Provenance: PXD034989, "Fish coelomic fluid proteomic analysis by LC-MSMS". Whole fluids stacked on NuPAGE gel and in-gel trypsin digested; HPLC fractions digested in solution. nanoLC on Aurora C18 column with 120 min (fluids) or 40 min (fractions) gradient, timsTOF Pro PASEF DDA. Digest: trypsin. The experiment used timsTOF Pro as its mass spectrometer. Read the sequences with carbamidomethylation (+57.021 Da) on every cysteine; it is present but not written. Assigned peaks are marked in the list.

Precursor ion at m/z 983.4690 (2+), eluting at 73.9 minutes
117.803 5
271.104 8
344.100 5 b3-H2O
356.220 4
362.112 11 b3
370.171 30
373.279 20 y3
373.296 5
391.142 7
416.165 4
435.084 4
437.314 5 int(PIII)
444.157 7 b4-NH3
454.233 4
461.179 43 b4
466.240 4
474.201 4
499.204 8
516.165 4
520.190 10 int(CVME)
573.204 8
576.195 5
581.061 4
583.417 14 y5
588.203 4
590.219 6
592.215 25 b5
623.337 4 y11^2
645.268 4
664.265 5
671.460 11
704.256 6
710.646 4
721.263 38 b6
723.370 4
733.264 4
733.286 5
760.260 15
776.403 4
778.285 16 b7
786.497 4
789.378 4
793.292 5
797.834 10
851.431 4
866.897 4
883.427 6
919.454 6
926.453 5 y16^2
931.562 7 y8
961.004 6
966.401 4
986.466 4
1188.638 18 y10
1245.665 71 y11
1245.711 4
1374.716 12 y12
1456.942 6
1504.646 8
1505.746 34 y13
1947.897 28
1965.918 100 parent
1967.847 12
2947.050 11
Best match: NSCVMEGPCFNSPIIIK
Confidence: 0.99
Mods: only the fixed ones
Formula: C84H136N22O26S3
Theoretical neutral mass: 1964.9158 Da
Precursor mass error: +3.9 ppm
Share of listed intensity explained: 59%
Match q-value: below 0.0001
Order not shown by the fragments: S2-C3, P8-C9, F10-S12, P13-I14, I15-K17